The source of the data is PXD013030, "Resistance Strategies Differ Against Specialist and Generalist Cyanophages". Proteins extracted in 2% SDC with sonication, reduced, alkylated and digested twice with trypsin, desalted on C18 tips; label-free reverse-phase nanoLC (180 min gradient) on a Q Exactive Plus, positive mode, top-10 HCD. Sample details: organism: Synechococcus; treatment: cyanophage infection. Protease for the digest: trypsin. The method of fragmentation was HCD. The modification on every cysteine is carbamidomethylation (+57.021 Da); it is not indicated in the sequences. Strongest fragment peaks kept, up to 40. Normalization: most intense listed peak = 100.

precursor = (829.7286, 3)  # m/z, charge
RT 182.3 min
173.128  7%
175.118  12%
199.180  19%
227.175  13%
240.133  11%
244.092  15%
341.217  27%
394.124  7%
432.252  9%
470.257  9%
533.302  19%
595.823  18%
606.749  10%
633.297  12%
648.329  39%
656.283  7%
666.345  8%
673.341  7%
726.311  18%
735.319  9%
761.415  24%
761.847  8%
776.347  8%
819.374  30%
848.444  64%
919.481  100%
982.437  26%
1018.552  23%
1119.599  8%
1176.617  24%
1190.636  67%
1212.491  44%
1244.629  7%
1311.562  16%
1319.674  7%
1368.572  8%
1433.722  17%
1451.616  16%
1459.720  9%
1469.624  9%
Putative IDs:
- RPESYWYN[Deamidated]DVGTVASIDTSGIR (confidence 0.95)
Modifications: deamidation on N8 | Calculated monoisotopic mass: 2486.1714 Da | Share of listed intensity explained: 68% | Bonds covered: 14 of 21 | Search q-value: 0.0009 | Measured neutral mass: 2486.164 Da
Marked peaks:
mz,ion
175.12,y1
394.12,internal-YN[Deamidated]D
432.25,y4
533.30,y5
606.75,b9++
633.30,b5
648.33,y6
656.28,b10++
726.31,b12-H2O++
735.32,b12++
761.42,y7
819.37,b6
848.44,y8
919.48,y9
982.44,b7
1018.55,y10
1119.60,y11
1176.62,y12
1212.49,b9
1311.56,b10
1368.57,b11
1451.62,b12-H2O
1469.62,b12